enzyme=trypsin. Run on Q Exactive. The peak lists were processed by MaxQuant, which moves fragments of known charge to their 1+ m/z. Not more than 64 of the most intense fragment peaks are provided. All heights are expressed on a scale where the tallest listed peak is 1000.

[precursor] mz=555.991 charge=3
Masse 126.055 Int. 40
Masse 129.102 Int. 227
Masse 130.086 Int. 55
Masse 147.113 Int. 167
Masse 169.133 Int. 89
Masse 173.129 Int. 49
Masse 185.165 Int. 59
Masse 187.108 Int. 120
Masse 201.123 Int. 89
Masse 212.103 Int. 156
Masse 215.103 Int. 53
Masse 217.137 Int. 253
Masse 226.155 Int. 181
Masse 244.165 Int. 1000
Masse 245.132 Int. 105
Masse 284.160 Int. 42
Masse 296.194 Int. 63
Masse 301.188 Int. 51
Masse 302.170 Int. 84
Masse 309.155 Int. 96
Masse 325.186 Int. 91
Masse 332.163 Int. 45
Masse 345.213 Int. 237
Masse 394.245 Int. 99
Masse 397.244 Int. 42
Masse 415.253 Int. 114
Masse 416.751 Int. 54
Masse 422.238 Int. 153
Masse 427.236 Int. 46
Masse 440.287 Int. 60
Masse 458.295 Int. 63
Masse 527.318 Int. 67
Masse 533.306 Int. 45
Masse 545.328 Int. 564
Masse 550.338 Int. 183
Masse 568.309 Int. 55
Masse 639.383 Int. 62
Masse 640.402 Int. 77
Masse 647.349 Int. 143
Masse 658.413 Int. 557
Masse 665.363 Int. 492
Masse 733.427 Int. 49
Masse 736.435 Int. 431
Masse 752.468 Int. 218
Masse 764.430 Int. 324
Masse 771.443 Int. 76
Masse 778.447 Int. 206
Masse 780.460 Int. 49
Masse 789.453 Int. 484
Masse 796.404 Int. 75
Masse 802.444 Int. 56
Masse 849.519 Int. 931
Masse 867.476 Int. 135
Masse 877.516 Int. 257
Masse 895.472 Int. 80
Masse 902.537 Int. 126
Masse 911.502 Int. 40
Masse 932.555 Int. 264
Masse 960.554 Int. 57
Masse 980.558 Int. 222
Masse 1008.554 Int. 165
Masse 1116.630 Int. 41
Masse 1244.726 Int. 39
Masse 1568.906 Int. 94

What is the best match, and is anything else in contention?
PPNIKDVLMISLTPK
Reliability: confident, 99%

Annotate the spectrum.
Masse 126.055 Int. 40 [?]
Masse 129.102 Int. 227 [y1-18]
Masse 130.086 Int. 55 [y1-17]
Masse 147.113 Int. 167 [y1]
Masse 169.133 Int. 89 [?]
Masse 173.129 Int. 49 [IS-28 internal]
Masse 185.165 Int. 59 [?]
Masse 187.108 Int. 120 [DV-28 internal]
Masse 201.123 Int. 89 [IS internal]
Masse 212.103 Int. 156 [PN internal]
Masse 215.103 Int. 53 [DV internal]
Masse 217.137 Int. 253 [LM-28 internal]
Masse 226.155 Int. 181 [y2-18]
Masse 244.165 Int. 1000 [y2]
Masse 245.132 Int. 105 [LM internal]
Masse 284.160 Int. 42 [SLT-18 internal]
Masse 296.194 Int. 63 [?]
Masse 301.188 Int. 51 [?]
Masse 302.170 Int. 84 [SLT internal]
Masse 309.155 Int. 96 [b3]
Masse 325.186 Int. 91 [PNI internal]
Masse 332.163 Int. 45 [MIS internal]
Masse 345.213 Int. 237 [y3]
Masse 394.245 Int. 99 [a4]
Masse 397.244 Int. 42 [?]
Masse 415.253 Int. 114 [ISLT internal]
Masse 416.751 Int. 54 [?]
Masse 422.238 Int. 153 [b4]
Masse 427.236 Int. 46 [?]
Masse 440.287 Int. 60 [y4-18]
Masse 458.295 Int. 63 [y4]
Masse 527.318 Int. 67 [y5-18]
Masse 533.306 Int. 45 [b5-17]
Masse 545.328 Int. 564 [y5]
Masse 550.338 Int. 183 [b5]
Masse 568.309 Int. 55 [PNIKD internal]
Masse 639.383 Int. 62 [?]
Masse 640.402 Int. 77 [y6-18]
Masse 647.349 Int. 143 [b6-18]
Masse 658.413 Int. 557 [y6]
Masse 665.363 Int. 492 [b6]
Masse 733.427 Int. 49 [?]
Masse 736.435 Int. 431 [y13^2]
Masse 752.468 Int. 218 [?]
Masse 764.430 Int. 324 [b7]
Masse 771.443 Int. 76 [y7-18]
Masse 778.447 Int. 206 [?]
Masse 780.460 Int. 49 [?]
Masse 789.453 Int. 484 [y7]
Masse 796.404 Int. 75 [?]
Masse 802.444 Int. 56 [?]
Masse 849.519 Int. 931 [a8]
Masse 867.476 Int. 135 [?]
Masse 877.516 Int. 257 [b8]
Masse 895.472 Int. 80 [?]
Masse 902.537 Int. 126 [y8]
Masse 911.502 Int. 40 [?]
Masse 932.555 Int. 264 [?]
Masse 960.554 Int. 57 [?]
Masse 980.558 Int. 222 [a9]
Masse 1008.554 Int. 165 [b9]
Masse 1116.630 Int. 41 [y10]
Masse 1244.726 Int. 39 [y11]
Masse 1568.906 Int. 94 [y14]

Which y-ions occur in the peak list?
y1, y2, y3, y4, y5, y6, y7, y8, y10, y11, y13 and y14.

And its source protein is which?
Immunoglobulin heavy constant gamma 2B (Ighg2b, P01867), residues 132 to 146 (not unique: other genes encoding it, 3).

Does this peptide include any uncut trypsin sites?
1 found, after K5.